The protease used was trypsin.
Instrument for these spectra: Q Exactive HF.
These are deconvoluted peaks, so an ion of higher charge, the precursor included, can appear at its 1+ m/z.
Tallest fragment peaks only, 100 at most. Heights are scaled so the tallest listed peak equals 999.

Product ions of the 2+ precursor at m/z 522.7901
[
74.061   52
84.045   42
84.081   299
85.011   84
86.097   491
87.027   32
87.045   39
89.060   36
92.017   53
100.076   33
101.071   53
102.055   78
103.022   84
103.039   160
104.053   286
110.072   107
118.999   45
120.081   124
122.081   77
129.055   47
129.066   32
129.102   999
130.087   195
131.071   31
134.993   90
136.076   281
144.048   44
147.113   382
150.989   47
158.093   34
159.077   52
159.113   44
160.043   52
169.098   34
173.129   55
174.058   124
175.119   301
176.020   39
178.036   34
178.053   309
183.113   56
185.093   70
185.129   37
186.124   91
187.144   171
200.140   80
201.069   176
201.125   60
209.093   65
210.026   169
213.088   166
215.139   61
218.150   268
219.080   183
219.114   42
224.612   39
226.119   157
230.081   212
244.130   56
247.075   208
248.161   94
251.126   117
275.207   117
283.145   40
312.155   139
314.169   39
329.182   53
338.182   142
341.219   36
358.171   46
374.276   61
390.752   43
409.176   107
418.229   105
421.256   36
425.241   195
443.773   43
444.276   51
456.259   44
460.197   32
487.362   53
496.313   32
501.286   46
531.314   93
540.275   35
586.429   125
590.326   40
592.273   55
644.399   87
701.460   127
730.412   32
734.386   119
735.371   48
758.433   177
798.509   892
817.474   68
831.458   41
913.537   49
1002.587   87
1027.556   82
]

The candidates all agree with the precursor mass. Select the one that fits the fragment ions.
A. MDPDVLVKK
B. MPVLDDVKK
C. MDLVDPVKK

Candidate A. Matched b and y ions by option: 9 for A, 4 for B and 6 for C.

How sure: very high, 99%
Interpreted peaks:
147.113,y1
275.207,y2
374.276,y3
487.362,y4
586.429,y5
701.460,y6
798.509,y7
913.537,y8
247.075,b2
129.102,y1-H2O
130.087,y1-NH3
390.752,y7-H2O++
219.080,a2
312.155,PDV internal
425.241,PDVL internal
84.081,immonium K-NH3
86.097,immonium L/I
104.053,immonium M